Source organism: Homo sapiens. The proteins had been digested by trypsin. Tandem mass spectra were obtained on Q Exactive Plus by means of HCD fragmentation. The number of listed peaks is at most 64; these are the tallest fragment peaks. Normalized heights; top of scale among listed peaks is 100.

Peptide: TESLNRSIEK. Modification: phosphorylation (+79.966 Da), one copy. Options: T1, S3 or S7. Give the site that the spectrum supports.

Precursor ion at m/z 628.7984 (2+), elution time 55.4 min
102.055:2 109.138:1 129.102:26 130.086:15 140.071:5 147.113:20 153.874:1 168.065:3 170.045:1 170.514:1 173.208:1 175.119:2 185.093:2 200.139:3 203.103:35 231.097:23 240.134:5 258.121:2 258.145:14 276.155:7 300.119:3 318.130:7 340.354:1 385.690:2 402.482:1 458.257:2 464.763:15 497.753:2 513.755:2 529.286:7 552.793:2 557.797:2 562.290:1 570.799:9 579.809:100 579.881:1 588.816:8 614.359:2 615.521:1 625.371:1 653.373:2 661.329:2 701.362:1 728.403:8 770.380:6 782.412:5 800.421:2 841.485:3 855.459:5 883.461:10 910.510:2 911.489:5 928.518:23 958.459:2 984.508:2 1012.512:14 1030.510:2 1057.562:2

The modified site is S7, giving TESLNRS[Phospho]IEK. The observation of b3 at 318.130 and b6 at 701.362 is consistent with S7 and inconsistent with S3. Putting the modification on S7 matches b2 at 231.097, b3 at 318.130 and y8^2+ at 513.755; putting it on T1 does not.

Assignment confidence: 0.99
Assigned peaks: y1 = 147.113, y2 = 276.155, y8^2+ = 513.755, b2 = 231.097, b3 = 318.130, b6 = 701.362, y1-18 = 129.102, y1-17 = 130.086, y2-18 = 258.145, y4-98 = 458.257, y5-98 = 614.359, y6-98 = 728.403, y7-98 = 841.485, y8-98 = 928.518, y8-98^2+ = 464.763, y9-98 = 1057.562, y9-98^2+ = 529.286, b3-18 = 300.119, b7-98 = 770.380, b7-98^2+ = 385.690, b8-98 = 883.461, b9-98 = 1012.512, a2 = 203.103, p-98^2+ = 579.809, imm. E = 102.055